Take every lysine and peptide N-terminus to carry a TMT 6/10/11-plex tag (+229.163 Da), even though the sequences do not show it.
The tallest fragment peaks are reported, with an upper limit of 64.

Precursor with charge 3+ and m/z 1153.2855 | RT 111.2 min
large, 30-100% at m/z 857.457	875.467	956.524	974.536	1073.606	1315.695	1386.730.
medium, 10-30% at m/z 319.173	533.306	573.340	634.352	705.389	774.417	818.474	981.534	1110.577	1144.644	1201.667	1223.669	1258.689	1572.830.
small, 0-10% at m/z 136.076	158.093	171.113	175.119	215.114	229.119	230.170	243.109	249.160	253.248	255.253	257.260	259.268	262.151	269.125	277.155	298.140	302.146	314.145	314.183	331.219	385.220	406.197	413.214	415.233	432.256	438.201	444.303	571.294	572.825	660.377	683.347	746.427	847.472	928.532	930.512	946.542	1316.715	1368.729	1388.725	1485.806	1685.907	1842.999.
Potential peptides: {"TLESNTVVAGGGAVESALSVYLEYLATTLGSR": 0.99}
Theoretical neutral mass: 3456.8191 Da
Bonds covered: 27 of 31
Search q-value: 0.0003
From protein: T-complex protein 1 subunit alpha (KIW84_071694, A0A9D4VIY4)
Peaks accounted for: 974.54 is b7 | 1073.61 is b8 | 875.47 is b6 | 956.52 is b7-H2O | 1386.73 is b13 | 857.46 is b6-H2O | 1315.70 is b12 | 1144.64 is b9 | 705.39 is y7 | 774.42 is b5 | 1258.69 is b11 | 981.53 is y9 | 634.35 is y6 | 573.34 is b3 | 1223.67 is y11 | 1110.58 is y10 | 818.47 is y8 | 1572.83 is y14 | 533.31 is y5 | 319.17 is y3 | 1201.67 is b10 | 243.11 is int(AGGG) | 660.38 is b4 | 175.12 is y1 | 136.08 is imm(Y) | 1368.73 is b13-H2O | 406.20 is int(YLE) | 230.17 is whole tag | 1485.81 is b14 | 277.16 is int(YL) | 432.26 is y4 | 249.16 is int(YL-CO) | 444.30 is b2 | 415.23 is y4-NH3 | 946.54 is a7 | 229.12 is int(VE) | 847.47 is a6 | 302.15 is y3-NH3 | 331.22 is b1 | 1685.91 is y15 | 158.09 is y1-NH3 | 262.15 is y2 | 746.43 is a5 | 171.11 is int(VA)

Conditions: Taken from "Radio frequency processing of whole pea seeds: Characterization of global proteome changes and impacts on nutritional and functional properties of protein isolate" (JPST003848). The biological material was derived from Lathyrus oleraceus subsp. oleraceus. Sample details: material: seed protein isolate. Protein digestion was performed with trypsin. Instrument of acquisition: Q Exactive.